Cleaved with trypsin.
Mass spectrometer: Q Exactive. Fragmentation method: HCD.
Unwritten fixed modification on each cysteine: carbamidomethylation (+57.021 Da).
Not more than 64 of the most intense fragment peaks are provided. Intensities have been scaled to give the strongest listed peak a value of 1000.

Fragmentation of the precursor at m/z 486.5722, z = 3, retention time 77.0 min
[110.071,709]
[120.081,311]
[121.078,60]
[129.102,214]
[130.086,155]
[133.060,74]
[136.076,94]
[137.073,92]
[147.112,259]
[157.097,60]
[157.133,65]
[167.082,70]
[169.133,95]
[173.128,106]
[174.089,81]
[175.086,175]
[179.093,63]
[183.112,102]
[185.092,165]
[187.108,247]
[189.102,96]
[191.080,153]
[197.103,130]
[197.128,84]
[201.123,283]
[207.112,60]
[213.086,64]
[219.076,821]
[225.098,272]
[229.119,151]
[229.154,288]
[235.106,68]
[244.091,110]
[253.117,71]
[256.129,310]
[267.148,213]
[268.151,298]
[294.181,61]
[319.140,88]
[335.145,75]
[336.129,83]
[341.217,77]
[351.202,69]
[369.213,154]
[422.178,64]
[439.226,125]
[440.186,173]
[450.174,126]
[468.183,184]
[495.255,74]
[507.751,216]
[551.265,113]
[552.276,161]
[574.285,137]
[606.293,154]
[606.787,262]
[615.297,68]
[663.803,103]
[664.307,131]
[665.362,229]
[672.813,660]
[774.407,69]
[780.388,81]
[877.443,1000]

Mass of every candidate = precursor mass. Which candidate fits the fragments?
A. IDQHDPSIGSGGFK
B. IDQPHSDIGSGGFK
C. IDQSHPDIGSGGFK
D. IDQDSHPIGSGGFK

Answer: C

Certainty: 99%
Identified fragments:
ion	m/z
y1	147.11
y2	294.18
y3	351.20
y5	495.26
y6	552.28
y7	665.36
y8	780.39
y9	877.44
y9++	439.23
y10++	507.75
y11++	551.27
y12++	615.30
y13++	672.81
b2	229.12
y1-H2O	129.10
y1-NH3	130.09
y12-H2O++	606.29
y12-NH3++	606.79
y13-H2O++	663.80
y13-NH3++	664.31
a2	201.12
int PD-CO	185.09
int SH-CO	197.10
int PD	213.09
int SH	225.10
int DQ	244.09
int DQSH	468.18
imm H	110.07
imm F	120.08